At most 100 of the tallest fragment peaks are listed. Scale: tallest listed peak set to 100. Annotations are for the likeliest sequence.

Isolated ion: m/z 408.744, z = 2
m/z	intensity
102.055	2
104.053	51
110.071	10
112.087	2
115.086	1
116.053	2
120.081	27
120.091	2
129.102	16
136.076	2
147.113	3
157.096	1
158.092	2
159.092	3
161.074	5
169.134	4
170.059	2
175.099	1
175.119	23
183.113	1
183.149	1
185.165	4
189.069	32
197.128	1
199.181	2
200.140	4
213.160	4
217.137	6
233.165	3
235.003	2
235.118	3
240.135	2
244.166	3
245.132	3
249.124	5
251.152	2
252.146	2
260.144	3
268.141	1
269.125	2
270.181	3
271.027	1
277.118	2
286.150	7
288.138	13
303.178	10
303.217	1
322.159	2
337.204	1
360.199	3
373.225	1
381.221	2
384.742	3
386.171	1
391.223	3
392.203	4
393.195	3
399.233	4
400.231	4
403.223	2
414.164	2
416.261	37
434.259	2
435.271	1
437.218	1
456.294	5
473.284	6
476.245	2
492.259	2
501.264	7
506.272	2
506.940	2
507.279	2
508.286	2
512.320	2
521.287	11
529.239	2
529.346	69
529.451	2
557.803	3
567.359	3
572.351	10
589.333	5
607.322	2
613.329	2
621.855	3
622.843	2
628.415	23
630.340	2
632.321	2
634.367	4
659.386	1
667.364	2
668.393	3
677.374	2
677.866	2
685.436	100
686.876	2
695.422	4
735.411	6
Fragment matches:
ion	m/z
y1 +R	175.12
y2 +Q	303.18
y3 +L	416.26
y4 +L	529.35
y5 +V	628.42
y6 +G	685.44
b2 +MG	189.07
b3 +V	288.14
y1-NH3	158.09
y2-NH3	286.15
y3-NH3	399.23
y4-NH3	512.32
a2	161.07
a3	260.14
parent-NH3^2+	400.23
GV-CO internal	129.10
GV internal	157.10
VL-CO internal	185.17
VL internal	213.16
GVL internal	270.18
immonium M	104.05
immonium R-NH3	112.09
Putative peptide: MGVLLQR, 99%
PTMs: none
Elemental formula: C35H65N11O9S
Bonds covered: 6 of 6
Protein's organism: Akkermansia muciniphila

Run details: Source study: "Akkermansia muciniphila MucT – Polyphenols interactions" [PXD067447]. The biological material was derived from Akkermansia muciniphila ATCC BAA-835. Conditions of this sample: strain: MucT (ATCC BAA-835); material: cells; medium: basal medium; treatment: vehicle control; time: 12 h. Enzyme: trypsin. Spectra were recorded on Orbitrap Exploris 480 using HCD fragmentation.